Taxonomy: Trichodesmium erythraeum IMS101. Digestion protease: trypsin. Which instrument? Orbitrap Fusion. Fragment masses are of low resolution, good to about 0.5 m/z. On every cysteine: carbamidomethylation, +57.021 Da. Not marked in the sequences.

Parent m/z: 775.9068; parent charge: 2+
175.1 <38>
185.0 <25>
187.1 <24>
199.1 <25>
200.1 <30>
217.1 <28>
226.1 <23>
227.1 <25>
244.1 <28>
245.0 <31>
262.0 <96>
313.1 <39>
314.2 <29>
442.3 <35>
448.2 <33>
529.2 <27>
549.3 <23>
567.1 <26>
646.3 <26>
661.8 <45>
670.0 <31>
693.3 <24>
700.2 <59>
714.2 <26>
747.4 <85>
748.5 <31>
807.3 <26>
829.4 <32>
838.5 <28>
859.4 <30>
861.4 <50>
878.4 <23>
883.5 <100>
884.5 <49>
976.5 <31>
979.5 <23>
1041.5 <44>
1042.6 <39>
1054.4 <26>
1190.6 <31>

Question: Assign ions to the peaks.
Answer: b2-H2O 244.1, b2-NH3 245.0, b2 262.0, y4 448.2, y5 549.3, y7 747.4, y7 isotope 748.5, y8 861.4, y9 976.5, y11 1190.6

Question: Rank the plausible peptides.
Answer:
* FNVTLDNPTTTTVK: 99%